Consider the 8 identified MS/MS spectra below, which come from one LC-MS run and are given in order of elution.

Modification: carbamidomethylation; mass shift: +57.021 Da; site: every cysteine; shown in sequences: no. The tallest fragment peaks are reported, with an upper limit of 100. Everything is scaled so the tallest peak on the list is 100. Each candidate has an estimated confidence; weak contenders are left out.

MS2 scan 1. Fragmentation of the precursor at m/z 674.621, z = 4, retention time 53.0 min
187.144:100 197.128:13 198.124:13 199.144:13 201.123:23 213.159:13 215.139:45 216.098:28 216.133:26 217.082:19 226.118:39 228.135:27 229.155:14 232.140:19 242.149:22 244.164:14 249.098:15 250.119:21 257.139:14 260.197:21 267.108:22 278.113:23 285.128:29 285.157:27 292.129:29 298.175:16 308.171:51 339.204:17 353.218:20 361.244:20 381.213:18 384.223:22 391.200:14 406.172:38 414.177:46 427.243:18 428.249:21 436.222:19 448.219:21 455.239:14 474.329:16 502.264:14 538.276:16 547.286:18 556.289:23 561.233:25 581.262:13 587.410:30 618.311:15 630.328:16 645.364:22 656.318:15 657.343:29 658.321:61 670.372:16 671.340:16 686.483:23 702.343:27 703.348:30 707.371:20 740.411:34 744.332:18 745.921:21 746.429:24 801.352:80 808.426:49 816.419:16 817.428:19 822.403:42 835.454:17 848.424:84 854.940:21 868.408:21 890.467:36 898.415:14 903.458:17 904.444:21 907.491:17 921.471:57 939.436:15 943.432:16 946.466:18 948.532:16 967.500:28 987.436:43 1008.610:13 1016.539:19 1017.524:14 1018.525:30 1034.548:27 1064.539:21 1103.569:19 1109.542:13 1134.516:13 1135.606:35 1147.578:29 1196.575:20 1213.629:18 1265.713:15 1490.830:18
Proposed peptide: LGHFTLAYSSKPQAADGQHVLLTIK 99%
Assignments: 229.155 y4-NH3++; 260.197 y2; 308.171 b3; 361.244 y3; 427.243 a4; 455.239 b4; 474.329 y4; 538.276 b5-H2O; 556.289 b5; 587.410 y5; 670.372 prec-NH3++++; 686.483 y6; 707.371 b13-NH3++; 740.411 b7; 745.921 y14++; 903.458 b8; 1008.610 y9; 1265.713 y12; 1490.830 y14

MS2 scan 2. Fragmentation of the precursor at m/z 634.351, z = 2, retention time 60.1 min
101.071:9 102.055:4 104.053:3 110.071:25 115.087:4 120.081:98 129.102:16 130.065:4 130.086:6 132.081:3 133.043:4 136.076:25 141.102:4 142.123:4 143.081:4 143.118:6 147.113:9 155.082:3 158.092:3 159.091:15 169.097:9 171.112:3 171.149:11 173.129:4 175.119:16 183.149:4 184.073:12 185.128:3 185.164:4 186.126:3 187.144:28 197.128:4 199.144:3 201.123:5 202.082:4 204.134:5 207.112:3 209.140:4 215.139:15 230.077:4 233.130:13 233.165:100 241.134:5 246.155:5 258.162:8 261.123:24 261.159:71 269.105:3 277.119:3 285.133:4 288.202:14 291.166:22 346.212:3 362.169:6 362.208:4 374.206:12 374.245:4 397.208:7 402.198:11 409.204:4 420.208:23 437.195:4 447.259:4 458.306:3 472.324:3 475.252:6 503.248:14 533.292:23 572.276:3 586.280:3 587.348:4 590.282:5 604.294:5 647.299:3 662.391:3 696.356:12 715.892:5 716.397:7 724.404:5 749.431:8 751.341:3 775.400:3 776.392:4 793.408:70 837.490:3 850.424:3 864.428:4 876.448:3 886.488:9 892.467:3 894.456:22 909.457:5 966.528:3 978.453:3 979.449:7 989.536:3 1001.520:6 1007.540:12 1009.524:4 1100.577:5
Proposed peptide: LFLTPYIESGK 99%
Assignments: 102.055 imm(E); 120.081 imm(F); 129.102 y1-H2O; 130.086 y1-NH3; 136.076 imm(Y); 147.113 y1; 186.126 y2-H2O; 204.134 y2; 233.130 int. PY-CO; 233.165 a2; 261.123 int. PY; 261.159 b2; 291.166 y3; 362.169 int. TPY; 362.208 int. FLT; 374.206 int. PYI; 374.245 b3; 397.208 y7++; 402.198 y4-H2O; 420.208 y4; 475.252 int. LTPY; 503.248 int. PYIE; 533.292 y5; 590.282 int. PYIES; 647.299 int. PYIESG; 696.356 y6; 775.400 y7-H2O; 793.408 y7; 876.448 y8-H2O; 894.456 y8; 989.536 y9-H2O; 1007.540 y9
Likely co-fragmented peptide: TLPAMHFVDHSFQIVR/3 at m/z 633.33, with 175.119 y1; 215.139 b2; 749.431 y6; 886.488 y7; 1001.520 y8; 1100.577 y9

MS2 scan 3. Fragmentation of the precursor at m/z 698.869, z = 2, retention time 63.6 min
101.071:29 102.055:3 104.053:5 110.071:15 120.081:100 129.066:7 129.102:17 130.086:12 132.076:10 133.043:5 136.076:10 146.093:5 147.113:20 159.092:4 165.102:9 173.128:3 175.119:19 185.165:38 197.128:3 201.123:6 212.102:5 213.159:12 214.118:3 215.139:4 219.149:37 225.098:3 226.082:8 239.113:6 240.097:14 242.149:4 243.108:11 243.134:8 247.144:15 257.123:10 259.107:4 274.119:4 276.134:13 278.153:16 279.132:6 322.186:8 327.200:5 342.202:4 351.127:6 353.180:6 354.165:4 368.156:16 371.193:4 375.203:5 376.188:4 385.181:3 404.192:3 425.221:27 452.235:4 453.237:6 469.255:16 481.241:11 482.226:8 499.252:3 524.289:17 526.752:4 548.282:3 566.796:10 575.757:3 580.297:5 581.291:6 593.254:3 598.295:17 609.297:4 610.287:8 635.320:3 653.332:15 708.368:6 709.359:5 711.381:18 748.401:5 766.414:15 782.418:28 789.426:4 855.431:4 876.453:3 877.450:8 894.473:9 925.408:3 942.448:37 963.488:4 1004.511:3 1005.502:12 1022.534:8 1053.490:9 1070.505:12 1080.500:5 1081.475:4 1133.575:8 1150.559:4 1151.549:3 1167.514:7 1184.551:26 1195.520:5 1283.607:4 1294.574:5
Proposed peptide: VFQQQLEVFMK 99%
Assignments: 101.071 imm(Q); 102.055 imm(E); 104.053 imm(M); 120.081 imm(F); 129.102 y1-H2O; 130.086 y1-NH3; 147.113 y1; 219.149 a2; 247.144 b2; 278.153 y2; 342.202 int. LEV; 353.180 int. QLE-H2O; 371.193 int. QLE; 375.203 b3; 376.188 int. EVF; 385.181 int. QQQ; 404.192 int. FQQ; 425.221 y3; 499.252 int. QQLE; 524.289 y4; 566.796 y9-H2O++; 635.320 y5-H2O; 653.332 y5; 748.401 y6-H2O; 766.414 y6; 855.431 b7-H2O; 877.450 y7-NH3; 894.473 y7; 1005.502 y8-NH3; 1022.534 y8
Likely co-fragmented peptide: LVNQCALEFFR/2 at m/z 698.86, with 175.119 y1; 213.159 b2; 322.186 y2; 327.200 b3; 469.255 y3; 598.295 y4; 711.381 y5; 782.418 y6; 942.448 y7; 1070.505 y8; 1184.551 y9

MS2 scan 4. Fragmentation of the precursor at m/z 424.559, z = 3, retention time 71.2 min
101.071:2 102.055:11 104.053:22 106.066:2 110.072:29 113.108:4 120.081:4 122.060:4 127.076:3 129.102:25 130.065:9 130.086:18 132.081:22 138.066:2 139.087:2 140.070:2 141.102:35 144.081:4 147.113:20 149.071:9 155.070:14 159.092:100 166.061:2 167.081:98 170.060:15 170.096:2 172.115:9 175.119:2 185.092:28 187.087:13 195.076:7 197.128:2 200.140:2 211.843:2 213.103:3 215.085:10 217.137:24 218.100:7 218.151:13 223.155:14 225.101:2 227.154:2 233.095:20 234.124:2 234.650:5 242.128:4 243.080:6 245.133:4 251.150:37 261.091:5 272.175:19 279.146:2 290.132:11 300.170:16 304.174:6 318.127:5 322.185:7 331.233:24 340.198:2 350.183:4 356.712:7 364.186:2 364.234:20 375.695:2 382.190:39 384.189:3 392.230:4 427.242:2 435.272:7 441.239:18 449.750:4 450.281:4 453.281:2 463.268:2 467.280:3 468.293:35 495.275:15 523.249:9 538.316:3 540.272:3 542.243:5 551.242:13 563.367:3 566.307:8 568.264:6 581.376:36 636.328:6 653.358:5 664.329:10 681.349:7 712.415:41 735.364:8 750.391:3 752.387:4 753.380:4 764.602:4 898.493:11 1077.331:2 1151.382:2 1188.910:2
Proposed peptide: EMLWMLHLAK 99%
Assignments: 102.055 a1; 104.053 imm(M); 110.072 imm(H); 129.102 y1-H2O; 130.086 y1-NH3; 147.113 y1; 159.092 imm(W); 200.140 y2-H2O; 218.151 y2; 233.095 a2; 234.650 y4++; 243.080 b2-H2O; 261.091 b2; 300.170 y7+++; 322.185 int. HLA; 331.233 y3; 356.712 y6++; 364.234 int. LHL; 382.190 int. MLH; 435.272 int. LHLA; 441.239 y7-NH3++; 449.750 y7++; 450.281 y4-H2O; 468.293 y4; 495.275 int. MLHL; 542.243 b4-H2O; 581.376 y5; 712.415 y6; 898.493 y7

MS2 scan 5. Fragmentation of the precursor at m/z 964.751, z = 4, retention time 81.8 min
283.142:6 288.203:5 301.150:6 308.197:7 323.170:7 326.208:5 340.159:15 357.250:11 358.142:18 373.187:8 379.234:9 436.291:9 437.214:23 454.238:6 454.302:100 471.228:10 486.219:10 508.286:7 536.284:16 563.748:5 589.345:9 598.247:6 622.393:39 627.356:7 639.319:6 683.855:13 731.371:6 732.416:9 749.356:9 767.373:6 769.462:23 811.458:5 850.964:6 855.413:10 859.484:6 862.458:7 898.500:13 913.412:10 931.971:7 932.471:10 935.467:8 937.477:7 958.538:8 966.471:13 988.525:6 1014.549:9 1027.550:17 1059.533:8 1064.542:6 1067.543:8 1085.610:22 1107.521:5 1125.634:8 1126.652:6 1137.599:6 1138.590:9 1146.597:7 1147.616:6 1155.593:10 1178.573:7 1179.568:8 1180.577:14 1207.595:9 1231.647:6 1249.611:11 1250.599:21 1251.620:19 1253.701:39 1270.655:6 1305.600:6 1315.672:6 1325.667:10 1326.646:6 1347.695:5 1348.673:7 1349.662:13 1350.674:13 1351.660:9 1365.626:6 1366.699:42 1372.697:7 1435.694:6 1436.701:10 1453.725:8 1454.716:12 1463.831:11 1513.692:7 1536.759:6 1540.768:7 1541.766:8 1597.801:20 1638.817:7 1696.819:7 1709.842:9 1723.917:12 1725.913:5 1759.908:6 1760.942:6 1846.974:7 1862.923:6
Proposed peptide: MEPLPAPQGTLPHLLQPPQNVGSSPNQEEFPAPPLK 90%
Assignments: 283.142 int. PQG; 308.197 int. PLP; 323.170 int. QPP; 340.159 int. PQN; 357.250 y3; 358.142 b3; 379.234 int. PLPA; 436.291 y4-H2O; 437.214 int. PPQN; 454.302 y4; 471.228 b4; 536.284 int. PPQNV; 589.345 int. PHLLQ; 598.247 int. PNQEE; 622.393 y6; 639.319 b6; 683.855 y12++; 769.462 y7; 862.458 b16++; 898.500 y8; 1014.549 b19-H2O++; 1027.550 y9; 1137.599 y10-H2O; 1138.590 y10-NH3; 1155.593 y10; 1251.620 y11-H2O; 1348.673 y12-H2O; 1349.662 y12-NH3; 1350.674 y12-NH3 isotope; 1366.699 y12; 1436.701 y13-NH3; 1453.725 y13; 1454.716 y13 isotope; 1540.768 y14; 1541.766 y14 isotope; 1597.801 y15; 1723.917 b16

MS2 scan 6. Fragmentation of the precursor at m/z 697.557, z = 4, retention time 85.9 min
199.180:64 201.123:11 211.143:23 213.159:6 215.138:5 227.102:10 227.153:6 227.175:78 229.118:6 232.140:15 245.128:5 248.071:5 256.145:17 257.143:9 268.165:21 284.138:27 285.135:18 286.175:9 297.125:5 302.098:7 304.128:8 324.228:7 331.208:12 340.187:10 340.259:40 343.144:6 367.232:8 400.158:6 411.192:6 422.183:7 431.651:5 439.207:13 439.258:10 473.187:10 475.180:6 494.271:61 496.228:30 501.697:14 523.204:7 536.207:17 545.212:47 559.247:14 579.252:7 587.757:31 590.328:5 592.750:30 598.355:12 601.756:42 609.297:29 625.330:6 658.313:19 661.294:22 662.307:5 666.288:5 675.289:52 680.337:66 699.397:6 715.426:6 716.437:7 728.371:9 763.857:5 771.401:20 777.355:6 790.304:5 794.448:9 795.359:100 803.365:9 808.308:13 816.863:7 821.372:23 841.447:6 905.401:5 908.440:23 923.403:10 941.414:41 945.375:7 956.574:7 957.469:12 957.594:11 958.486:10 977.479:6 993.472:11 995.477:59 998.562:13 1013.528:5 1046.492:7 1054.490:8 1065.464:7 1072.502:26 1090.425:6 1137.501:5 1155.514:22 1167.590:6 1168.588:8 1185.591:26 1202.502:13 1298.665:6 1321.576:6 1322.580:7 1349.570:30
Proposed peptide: HFDCTFHGSIFPWCSLDADYVGR 99%
Assignments: 201.123 int. SI; 229.118 int. LD; 232.140 y2; 245.128 int. FP; 248.071 int. CS; 256.145 int. PW-CO; 284.138 int. PW; 285.135 b2; 302.098 int. DAD; 331.208 y3; 400.158 b3; 473.187 b7++; 494.271 y4; 501.697 b8++; 536.207 b9-H2O++; 545.212 b9++; 592.750 b10-H2O++; 601.756 b10++; 609.297 y5; 666.288 b11-H2O++; 675.289 b11++; 680.337 y6; 777.355 y7-H2O; 790.304 b6-H2O; 795.359 y7; 808.308 b6; 908.440 y8; 945.375 b7; 995.477 y9; 1137.501 y10-H2O; 1155.514 y10; 1202.502 b10; 1321.576 a11; 1322.580 a11 isotope; 1349.570 b11

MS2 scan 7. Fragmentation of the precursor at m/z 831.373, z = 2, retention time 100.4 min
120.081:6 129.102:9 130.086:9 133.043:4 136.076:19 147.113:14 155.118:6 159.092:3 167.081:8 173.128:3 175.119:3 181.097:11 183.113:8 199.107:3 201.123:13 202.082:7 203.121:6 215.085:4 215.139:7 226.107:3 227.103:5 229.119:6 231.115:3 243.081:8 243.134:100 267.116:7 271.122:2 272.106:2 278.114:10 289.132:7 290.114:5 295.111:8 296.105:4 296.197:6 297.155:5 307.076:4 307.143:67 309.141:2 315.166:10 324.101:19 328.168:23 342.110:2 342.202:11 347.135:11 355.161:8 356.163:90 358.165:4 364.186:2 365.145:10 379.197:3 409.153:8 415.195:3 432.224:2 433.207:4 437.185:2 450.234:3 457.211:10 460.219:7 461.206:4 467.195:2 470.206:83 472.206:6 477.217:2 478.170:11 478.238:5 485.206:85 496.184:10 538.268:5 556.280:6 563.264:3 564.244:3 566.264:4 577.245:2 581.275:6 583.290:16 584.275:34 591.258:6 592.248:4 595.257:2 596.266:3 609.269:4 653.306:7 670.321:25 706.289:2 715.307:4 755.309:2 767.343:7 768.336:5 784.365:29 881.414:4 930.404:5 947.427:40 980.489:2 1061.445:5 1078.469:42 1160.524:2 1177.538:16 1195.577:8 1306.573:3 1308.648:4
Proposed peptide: (-17.03)-QMLEVMYNSIYCK 99%
Assignments: 129.102 y1-H2O; 130.086 y1-NH3; 133.043 imm(C(cam)); 136.076 imm(Y); 147.113 y1; 173.128 int. SI-CO; 183.113 int. SI-H2O; 201.123 int. SI; 202.082 int. NS; 203.121 int. VM-CO; 215.085 a2; 215.139 int. LE-CO; 229.119 int. EV; 231.115 int. VM; 243.081 b2; 243.134 int. LE; 267.116 int. MY-CO; 278.114 int. YN; 289.132 y2-H2O; 290.114 y2-NH3; 295.111 int. MY; 296.105 int. YC-CO; 297.155 int. NSI-H2O; 307.143 y2; 315.166 int. NSI; 324.101 int. YC; 328.168 a3; 342.202 int. LEV; 347.135 int. YNS-H2O; 356.163 b3; 364.186 int. SIY; 365.145 int. YNS; 409.153 int. MYN; 437.185 int. IYC; 457.211 a4; 467.195 b4-H2O; 470.206 y3; 485.206 b4; 496.184 int. MYNS; 556.280 a5; 566.264 b5-H2O; 583.290 y4; 584.275 b5; 670.321 y5; 715.307 b6; 767.343 y6-NH3; 784.365 y6; 930.404 y7-NH3; 947.427 y7; 1061.445 b9-H2O; 1078.469 y8; 1177.538 y9; 1306.573 y10

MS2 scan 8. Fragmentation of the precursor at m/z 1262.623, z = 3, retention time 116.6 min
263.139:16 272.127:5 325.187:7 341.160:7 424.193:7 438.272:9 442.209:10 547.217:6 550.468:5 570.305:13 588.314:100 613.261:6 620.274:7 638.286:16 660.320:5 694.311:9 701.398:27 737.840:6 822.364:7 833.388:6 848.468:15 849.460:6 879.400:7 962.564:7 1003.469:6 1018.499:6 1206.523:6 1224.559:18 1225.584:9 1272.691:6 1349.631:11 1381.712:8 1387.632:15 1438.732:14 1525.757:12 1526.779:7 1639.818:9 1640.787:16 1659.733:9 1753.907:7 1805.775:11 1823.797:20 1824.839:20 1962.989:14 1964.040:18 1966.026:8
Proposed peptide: SSHPQTPSGPTFYSTTFPILNSGGDTFLFLPGWTK 90%
Assignments: 341.160 int. PGW; 438.272 int. PILN; 442.209 int. PGWT; 570.305 y5-H2O; 588.314 y5; 620.274 b6-H2O; 638.286 b6; 694.311 b13++; 701.398 y6; 737.840 b14++; 822.364 b8; 848.468 y7; 879.400 b9; 1224.559 b12; 1381.712 y12; 1387.632 b13; 1438.732 y13; 1525.757 y14; 1639.818 y15; 1659.733 b16-NH3; 1823.797 b17

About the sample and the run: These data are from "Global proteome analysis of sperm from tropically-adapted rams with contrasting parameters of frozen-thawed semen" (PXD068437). Biological source: Ovis aries. Washed sperm lysed in urea buffer, acetone-precipitated, reduced with DTT, alkylated with iodoacetamide, trypsin digested, C18 desalted; nano-UHPLC C18 with 170 min gradient, Q Exactive Plus, positive-mode DDA top-20 HCD, technical duplicates. Proteins were proteolysed with trypsin. Measured on Q Exactive Plus.